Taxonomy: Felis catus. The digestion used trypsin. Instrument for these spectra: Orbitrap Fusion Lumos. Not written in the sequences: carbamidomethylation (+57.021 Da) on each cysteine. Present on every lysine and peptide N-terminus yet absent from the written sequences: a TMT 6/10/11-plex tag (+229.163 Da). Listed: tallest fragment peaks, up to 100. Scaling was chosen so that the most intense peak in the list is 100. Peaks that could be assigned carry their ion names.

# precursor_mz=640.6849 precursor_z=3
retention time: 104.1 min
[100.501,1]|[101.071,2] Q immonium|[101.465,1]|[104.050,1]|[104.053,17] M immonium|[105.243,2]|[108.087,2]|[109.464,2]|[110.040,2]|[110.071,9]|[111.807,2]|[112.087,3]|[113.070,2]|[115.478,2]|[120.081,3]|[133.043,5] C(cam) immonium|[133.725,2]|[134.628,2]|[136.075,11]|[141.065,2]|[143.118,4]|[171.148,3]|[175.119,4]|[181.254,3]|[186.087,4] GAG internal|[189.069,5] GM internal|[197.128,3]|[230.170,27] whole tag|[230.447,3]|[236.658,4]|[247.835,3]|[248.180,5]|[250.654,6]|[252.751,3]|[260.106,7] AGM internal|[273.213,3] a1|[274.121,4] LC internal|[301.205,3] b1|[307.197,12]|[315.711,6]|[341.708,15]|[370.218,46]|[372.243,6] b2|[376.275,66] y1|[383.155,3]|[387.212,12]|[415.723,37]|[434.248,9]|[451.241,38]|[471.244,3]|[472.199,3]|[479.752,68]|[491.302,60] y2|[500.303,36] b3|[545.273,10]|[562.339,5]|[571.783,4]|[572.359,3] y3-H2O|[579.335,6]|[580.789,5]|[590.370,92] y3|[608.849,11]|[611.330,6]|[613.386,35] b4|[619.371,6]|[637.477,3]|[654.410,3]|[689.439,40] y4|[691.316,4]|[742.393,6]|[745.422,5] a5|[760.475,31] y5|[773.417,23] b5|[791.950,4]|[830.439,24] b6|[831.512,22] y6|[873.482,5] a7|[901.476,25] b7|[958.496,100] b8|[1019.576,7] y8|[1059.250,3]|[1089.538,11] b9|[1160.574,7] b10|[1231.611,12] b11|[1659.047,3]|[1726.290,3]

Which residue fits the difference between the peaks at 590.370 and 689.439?
gap=99.069; residue=valine (V); residue mass=99.068

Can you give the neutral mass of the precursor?
1919.033 Da = 3 × (m/z − 1.00728).

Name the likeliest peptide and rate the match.
- AAQLCGAGMAAVVDK	firm

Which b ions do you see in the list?
b1, b2, b3, b4, b5, b6, b7, b8, b9, b10 and b11.

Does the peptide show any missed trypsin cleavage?
There are none.